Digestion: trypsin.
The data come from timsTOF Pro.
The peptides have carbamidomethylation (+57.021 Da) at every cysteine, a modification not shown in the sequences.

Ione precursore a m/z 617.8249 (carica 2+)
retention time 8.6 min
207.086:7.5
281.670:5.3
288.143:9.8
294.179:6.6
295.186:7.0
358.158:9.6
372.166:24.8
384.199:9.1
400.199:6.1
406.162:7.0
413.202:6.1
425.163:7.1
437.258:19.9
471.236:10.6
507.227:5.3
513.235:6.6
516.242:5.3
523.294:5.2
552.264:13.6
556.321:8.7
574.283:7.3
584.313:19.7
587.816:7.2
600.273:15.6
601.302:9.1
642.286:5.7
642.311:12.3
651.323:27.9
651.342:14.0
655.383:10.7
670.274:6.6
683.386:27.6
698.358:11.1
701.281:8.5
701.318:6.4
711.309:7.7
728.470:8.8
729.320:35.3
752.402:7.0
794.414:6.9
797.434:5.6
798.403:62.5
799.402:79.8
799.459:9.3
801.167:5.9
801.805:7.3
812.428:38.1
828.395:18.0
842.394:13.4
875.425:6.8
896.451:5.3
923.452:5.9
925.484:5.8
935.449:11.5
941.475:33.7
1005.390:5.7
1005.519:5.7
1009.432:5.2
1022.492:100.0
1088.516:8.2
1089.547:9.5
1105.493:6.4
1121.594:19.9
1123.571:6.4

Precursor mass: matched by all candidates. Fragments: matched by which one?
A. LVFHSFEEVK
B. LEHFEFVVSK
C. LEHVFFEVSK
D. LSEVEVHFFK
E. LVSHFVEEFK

E

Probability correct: 0.99
Ions assigned: 294.18 y2; 358.16 internal VEE; 372.17 internal SHF; 406.16 internal EEF; 437.26 b4; 471.24 b8²⁺; 552.26 y4; 556.32 a5; 584.31 b5; 651.34 y5; 683.39 b6; 794.41 b7-H2O; 798.40 y6; 812.43 b7; 923.45 b8-H2O; 935.45 y7; 941.48 b8; 1022.49 y8